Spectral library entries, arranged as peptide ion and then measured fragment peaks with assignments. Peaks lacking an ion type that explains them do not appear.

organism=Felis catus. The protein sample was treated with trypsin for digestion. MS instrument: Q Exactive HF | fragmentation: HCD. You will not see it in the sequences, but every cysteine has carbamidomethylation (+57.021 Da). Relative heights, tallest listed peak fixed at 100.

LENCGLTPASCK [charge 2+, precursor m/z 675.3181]
102.056,8 (immonium E)
129.102,11 (y1-18)
133.043,13 (immonium C(cam))
147.113,14 (y1)
169.097,5 (internal-PA)
215.139,52 (a2)
226.083,5 (internal-EN-18)
243.134,36 (b2)
244.091,5 (internal-EN)
247.085,5 (internal-NC-28)
256.128,5 (internal-PAS)
275.081,20 (internal-NC)
307.143,25 (y2)
331.144,8 (internal-CGL)
332.102,12 (internal-NCG)
357.176,10 (b3)
394.176,31 (y3)
416.161,7 (internal-PASC)
465.212,9 (y4)
544.254,8 (y5-18)
562.266,100 (y5)
645.306,6 (y6-18)
663.314,31 (y6)
776.390,5 (y7)
833.421,27 (y8)
993.446,10 (y9)
1107.495,10 (y10)
Confidence in the match: 0.99

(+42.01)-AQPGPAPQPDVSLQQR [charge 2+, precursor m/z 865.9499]
141.103,4 (internal-PA-28)
155.082,31 (internal-PG)
169.097,5 (internal-PA)
175.120,4 (y1)
198.124,12 (internal-QP-28)
226.119,58 (internal-QP)
242.113,24 (b2)
252.134,40 (internal-PGP)
303.176,3 (y2)
323.172,83 (internal-PQP)
394.209,3 (internal-PAPQ)
431.237,4 (y3)
548.281,11 (internal-PGPAPQ)
584.309,13 (y10^2+)
631.352,15 (y5)
668.348,3 (y12^2+)
730.418,28 (y6)
745.394,32 (y14^2+)
800.416,6 (y15-18^2+)
942.503,86 (y8)
1070.552,3 (y9)
1150.579,3 (y10-17)
1167.615,100 (y10)
1335.702,15 (y12)
1392.713,11 (y13)
1489.759,18 (y14)
Confidence in the match: 0.99

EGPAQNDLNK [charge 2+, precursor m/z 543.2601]
84.082,42 (immonium K-17)
86.097,100 (immonium L/I)
101.071,25 (immonium Q)
102.055,32 (a1)
129.102,73 (y1-18)
130.087,33 (y1-17)
147.113,51 (y1)
159.077,30 (a2)
261.156,68 (y2)
266.113,89 (b3-18)
284.124,57 (b3)
355.162,26 (b4)
374.243,32 (y3)
Confidence in the match: 0.98

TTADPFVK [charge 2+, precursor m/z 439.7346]
70.066,65 (immonium P)
72.082,58 (immonium V)
74.061,65 (a1)
84.082,21 (immonium K-17)
120.081,26 (immonium F)
129.102,48 (y1-18)
130.087,100 (y1-17)
145.097,28 (internal-TA-28)
147.113,37 (y1)
173.092,14 (internal-TA)
175.107,55 (a2)
185.092,23 (b2-18)
203.103,22 (b2)
217.133,19 (internal-PF-28)
245.129,46 (internal-PF)
246.181,26 (y2)
344.197,16 (internal-PFV)
490.304,69 (y4)
676.367,14 (y6)
Confidence in the match: 0.99

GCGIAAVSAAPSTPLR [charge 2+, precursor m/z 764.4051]
141.102,43 (internal-AP-28)
169.097,31 (internal-AP)
175.120,19 (y1)
218.059,25 (b2)
242.151,7 (internal-GIA)
275.081,49 (b3)
368.230,8 (y3-17)
385.258,6 (y3)
670.389,48 (y6)
741.430,25 (y7)
812.460,23 (y8)
899.495,100 (y9)
998.562,48 (y10)
1069.602,46 (y11)
1140.632,56 (y12)
Confidence in the match: 0.99